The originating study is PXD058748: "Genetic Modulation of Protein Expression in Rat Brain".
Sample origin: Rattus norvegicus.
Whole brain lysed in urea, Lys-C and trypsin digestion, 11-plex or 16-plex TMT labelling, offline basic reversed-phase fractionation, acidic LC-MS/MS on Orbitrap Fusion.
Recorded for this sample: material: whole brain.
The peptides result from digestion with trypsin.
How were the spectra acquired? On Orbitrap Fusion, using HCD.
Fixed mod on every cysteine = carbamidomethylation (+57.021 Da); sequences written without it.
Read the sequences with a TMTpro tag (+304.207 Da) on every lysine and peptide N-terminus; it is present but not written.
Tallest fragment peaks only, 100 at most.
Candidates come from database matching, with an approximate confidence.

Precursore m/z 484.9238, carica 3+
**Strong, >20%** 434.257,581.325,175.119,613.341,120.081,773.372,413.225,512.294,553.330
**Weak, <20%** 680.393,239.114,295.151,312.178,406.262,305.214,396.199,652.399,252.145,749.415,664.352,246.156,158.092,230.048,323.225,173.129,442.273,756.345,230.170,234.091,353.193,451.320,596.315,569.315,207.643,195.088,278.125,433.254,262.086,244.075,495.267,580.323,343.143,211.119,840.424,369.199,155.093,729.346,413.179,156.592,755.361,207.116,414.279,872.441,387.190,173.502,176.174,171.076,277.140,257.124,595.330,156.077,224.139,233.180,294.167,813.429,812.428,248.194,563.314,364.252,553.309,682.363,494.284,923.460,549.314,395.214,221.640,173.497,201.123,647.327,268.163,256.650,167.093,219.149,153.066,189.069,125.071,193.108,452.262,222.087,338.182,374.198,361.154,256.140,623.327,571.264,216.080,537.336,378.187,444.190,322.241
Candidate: EFVCTVTHR
ID confidence: 99%
Formula: C57[13C]7H102N16[15N]2O18S | Precursor mass error: -1.4 ppm | Matched intensity: 80% | Neutral mass: 1451.750 Da
Peak assignments:
m/z 120.081: immonium F
m/z 156.592: y2++
m/z 158.092: y1-NH3+
m/z 173.129: int(TV-CO)
m/z 175.119: y1+
m/z 201.123: int(TV)
m/z 207.116: y3++
m/z 211.119: int(TH-CO)
m/z 234.091: int(CT-CO)
m/z 239.114: int(TH)
m/z 244.075: int(CT-H2O)
m/z 256.650: y4++
m/z 262.086: int(CT)
m/z 294.167: y2-H2O+
m/z 295.151: y2-NH3+
m/z 305.214: intact tag
m/z 312.178: y2+
m/z 338.182: int(VTH)
m/z 343.143: int(VCT-H2O)
m/z 361.154: int(VCT)
m/z 378.187: y6-H2O++
m/z 387.190: y6++
m/z 395.214: y3-H2O+
m/z 396.199: y3-NH3+
m/z 406.262: a1+
m/z 413.225: y3+
m/z 434.257: b1+
m/z 494.284: y4-H2O+
m/z 495.267: y4-NH3+
m/z 512.294: y4+
m/z 553.330: a2+
m/z 563.314: b2-H2O+
m/z 581.325: b2+
m/z 595.330: y5-H2O+
m/z 596.315: y5-NH3+
m/z 613.341: y5+
m/z 652.399: a3+
m/z 680.393: b3+
m/z 755.361: y6-H2O+
m/z 756.345: y6-NH3+
m/z 773.372: y6+
m/z 812.428: a4+
m/z 813.429: a4+ iso1
m/z 840.424: b4+
m/z 872.441: y7+
m/z 923.460: b5-H2O+